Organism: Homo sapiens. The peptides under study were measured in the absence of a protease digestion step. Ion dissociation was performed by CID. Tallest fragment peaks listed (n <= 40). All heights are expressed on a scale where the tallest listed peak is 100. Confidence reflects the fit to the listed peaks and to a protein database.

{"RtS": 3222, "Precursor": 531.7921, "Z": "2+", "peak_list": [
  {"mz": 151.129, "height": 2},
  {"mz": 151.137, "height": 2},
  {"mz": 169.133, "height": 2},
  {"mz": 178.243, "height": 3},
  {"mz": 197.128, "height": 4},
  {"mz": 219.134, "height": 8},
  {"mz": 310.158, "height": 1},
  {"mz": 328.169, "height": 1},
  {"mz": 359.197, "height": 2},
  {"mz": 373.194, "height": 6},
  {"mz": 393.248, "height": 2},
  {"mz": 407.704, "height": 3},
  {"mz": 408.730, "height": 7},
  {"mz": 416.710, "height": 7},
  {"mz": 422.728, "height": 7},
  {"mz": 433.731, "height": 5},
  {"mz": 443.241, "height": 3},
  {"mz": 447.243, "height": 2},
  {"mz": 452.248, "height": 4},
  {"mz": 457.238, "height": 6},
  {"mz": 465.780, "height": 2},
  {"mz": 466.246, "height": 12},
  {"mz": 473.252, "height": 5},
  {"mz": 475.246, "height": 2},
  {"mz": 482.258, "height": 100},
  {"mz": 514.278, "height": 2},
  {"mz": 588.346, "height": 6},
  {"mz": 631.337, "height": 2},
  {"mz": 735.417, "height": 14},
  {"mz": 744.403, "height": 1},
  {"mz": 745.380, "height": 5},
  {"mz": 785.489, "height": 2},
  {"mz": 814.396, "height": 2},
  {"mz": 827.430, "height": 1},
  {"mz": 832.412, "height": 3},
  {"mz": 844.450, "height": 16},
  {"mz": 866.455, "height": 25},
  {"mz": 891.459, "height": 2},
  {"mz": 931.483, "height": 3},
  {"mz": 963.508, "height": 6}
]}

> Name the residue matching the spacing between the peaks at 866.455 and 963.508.
The gap amounts to 97.053; the matching residue is proline (P) at residue mass 97.053.

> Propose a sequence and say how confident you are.
VPMFRNVSL [99%]

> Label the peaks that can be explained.
mz,ion
482.258,y8(2+)
866.455,y7
844.450,b7
735.417,y6
466.246,b8(2+)
219.134,y2
422.728,b7(2+)
963.508,y8
588.346,y5
457.238,b8-H2O(2+)
373.194,b6(2+)
745.380,b6
433.731,y7(2+)
473.252,y8-H2O(2+)
197.128,b2
931.483,b8
169.133,a2
631.337,b5
827.430,b7-NH3
328.169,b3
310.158,b3-H2O

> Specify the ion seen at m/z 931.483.
The annotation at m/z 931.483 is b8, which stands for the first 8 residues (VPMFRNVS), charge 1+.

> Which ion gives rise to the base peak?
The peak at m/z 482.258 belongs to y8(2+), i.e. the last 8 residues (PMFRNVSL), charge 2+.